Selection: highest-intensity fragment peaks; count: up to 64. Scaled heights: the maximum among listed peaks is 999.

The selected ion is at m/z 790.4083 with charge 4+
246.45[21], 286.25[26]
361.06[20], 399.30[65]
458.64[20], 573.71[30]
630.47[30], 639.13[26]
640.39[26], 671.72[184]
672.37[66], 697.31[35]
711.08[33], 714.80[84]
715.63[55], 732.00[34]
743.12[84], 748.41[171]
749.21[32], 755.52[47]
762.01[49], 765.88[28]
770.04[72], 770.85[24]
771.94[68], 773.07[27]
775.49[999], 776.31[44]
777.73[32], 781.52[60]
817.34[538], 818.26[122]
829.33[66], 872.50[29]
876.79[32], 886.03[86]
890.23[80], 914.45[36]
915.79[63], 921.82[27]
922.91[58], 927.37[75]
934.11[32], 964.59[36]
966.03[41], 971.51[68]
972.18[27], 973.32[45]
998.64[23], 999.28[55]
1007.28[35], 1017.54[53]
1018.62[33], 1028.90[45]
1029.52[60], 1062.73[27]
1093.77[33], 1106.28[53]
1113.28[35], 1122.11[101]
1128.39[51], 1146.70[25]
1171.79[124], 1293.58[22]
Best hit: IERPVS(ph)PLRDAEDVLGNAETVPFVLDVK, 99%
Modified residues: phosphorylation on S6
Cleavages seen: 7 of 27
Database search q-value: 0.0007
Protein match: Beta-gamma crystallin domain containing 3 (Crybg3, A0A338P6N4)
Residues: 1762-1789
Organism: Mus musculus
Annotation:
- b21-H2O^3, 775.49
- y7, 817.34
- b18^3, 671.72
- b20^3, 748.41
- b21^2, 1171.79
- y7 M+1, 818.26
- b20^2, 1122.11
- b15^2, 886.03
- b19^3, 714.80
- b17^2, 971.51
- b3, 399.30
- y9, 1017.54
- y9 M+1, 1018.62
- y10, 1146.70

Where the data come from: The sample was taken from Mus musculus. The protease here was trypsin. Recorded with CID fragmentation (instrument: LTQ Orbitrap). Fragment tolerance: 0.5 m/z.